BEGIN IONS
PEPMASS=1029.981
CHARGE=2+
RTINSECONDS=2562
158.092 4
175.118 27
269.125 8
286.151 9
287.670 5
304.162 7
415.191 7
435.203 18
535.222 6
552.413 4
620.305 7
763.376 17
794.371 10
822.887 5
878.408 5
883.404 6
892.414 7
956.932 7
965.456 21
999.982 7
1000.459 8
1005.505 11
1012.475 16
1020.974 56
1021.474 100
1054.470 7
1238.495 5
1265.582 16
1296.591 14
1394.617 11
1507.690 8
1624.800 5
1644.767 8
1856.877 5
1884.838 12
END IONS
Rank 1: EREHLEMELEKAEMER
Estimated confidence: 0.99
Molecular formula: C84H139N25O31S2 | Matched intensity: 86% | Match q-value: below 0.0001 | Protein: Kinectin (KTN1, Q86UP2) | Residues: 1205-1220 | Taxon: Homo sapiens | Neutral mass: 2057.947 Da | Order not shown by the fragments: M7-E8, K11-E13
Peak labels: [(158.092, "y1-NH3"), (175.118, "y1"), (269.125, "b2-NH3"), (286.151, "b2"), (304.162, "y2"), (415.191, "b3"), (435.203, "y3"), (535.222, "b4-NH3"), (763.376, "y6"), (794.371, "b6"), (822.887, "y13 2+"), (878.408, "b14 2+"), (892.414, "y7"), (956.932, "y15-NH3 2+"), (965.456, "y15 2+"), (1005.505, "y8"), (1020.974, "parent-H2O 2+"), (1021.474, "parent-NH3 2+"), (1054.470, "b8"), (1265.582, "y10"), (1296.591, "b10"), (1394.617, "y11"), (1507.690, "y12"), (1644.767, "y13"), (1884.838, "b15")]

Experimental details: The sample derives from Homo sapiens. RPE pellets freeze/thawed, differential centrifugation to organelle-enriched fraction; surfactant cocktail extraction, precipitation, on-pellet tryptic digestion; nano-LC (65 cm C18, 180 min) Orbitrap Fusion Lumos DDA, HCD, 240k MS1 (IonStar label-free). Sample conditions: material: retinal pigment epithelium, organelle-enriched fraction; clinical group: early AMD (Minnesota Grading System stage 2). The proteins had been digested by trypsin. Recorded on Orbitrap Fusion Lumos.